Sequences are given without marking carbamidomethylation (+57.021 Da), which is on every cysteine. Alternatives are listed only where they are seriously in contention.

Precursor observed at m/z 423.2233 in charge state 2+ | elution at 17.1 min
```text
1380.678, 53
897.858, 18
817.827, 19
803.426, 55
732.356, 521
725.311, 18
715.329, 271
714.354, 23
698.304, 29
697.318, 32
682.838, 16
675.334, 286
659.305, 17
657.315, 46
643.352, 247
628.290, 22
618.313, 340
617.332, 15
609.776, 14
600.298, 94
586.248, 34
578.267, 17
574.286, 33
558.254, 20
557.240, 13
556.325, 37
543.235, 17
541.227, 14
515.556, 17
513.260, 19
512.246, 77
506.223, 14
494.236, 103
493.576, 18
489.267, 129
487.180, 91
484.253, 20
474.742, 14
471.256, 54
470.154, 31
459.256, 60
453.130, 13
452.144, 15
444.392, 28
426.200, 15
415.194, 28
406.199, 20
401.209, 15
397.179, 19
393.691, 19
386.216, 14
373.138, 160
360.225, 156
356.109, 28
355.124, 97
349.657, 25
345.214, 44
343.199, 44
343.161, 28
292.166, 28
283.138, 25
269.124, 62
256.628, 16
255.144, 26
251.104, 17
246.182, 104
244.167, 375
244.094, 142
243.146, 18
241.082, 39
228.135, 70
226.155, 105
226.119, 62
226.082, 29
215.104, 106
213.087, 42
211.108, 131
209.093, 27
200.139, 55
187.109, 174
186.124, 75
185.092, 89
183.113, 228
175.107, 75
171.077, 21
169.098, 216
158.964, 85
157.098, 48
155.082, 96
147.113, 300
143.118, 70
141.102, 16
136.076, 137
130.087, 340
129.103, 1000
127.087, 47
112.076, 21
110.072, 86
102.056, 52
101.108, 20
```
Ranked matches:
#1 LNEENVK - very high, 99%
PTMs: none; Formula: C35H60N10O14; Calculated monoisotopic mass: 844.4290 Da; Error: +3.5 ppm; Matched intensity: 48%; Backbone bonds with an ion: 6 of 6; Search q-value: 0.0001; Measured neutral mass: 844.432 Da
Fragment assignments: y1-H2O+ 129.103 | y6+ 732.356 | y1-NH3+ 130.087 | y5+ 618.313 | y1+ 147.113 | y6-NH3+ 715.329 | internal NEE 373.138 | y3+ 360.225 | b2-NH3+ 211.108 | y4+ 489.267 | y2+ 246.182 | internal NEE-H2O 355.124 | y5-H2O+ 600.298 | internal NEEN 487.180 | b2+ 228.135 | a2+ 200.139 | y4-H2O+ 471.256 | imm E 102.056 | y3-NH3+ 343.199 | internal ENV 343.161 | imm K 101.108
Apparently also in the isolation window: VDPGNKDYKTDNTPK (4+, m/z 423.71): b2+ 215.104 | y2+ 244.167 | y3+ 345.214 | y4+ 459.256 | y5+ 574.286 | y6+ 675.334 | y7+ 803.426 | y12+ 1380.678

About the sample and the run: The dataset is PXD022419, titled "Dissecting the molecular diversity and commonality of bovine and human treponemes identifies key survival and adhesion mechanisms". Sample details: material: cell pellet. The peptides come from proteins digested with trypsin. Spectra from Q Exactive.